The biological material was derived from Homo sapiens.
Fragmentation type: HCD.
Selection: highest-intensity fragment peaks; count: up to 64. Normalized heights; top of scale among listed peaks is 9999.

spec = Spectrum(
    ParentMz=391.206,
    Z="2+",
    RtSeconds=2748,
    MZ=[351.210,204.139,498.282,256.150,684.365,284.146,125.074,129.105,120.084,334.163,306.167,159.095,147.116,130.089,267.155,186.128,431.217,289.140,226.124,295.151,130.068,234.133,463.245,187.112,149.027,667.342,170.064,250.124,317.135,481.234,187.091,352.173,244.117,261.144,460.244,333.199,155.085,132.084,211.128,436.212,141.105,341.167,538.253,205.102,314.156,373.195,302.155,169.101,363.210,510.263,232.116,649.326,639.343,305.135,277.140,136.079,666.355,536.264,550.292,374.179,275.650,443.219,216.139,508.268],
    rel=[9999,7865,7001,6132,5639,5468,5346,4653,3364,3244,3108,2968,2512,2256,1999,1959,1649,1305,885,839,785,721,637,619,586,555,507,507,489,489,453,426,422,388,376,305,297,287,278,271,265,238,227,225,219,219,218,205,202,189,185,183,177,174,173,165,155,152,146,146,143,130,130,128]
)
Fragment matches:
| m/z | ion |
|---|---|
| 334.16 | y(5)-NH3++ |
| 120.08 | immonium F |
Suggested sequence: PWFFGK (0.60)
Neutral mass: 780.397 Da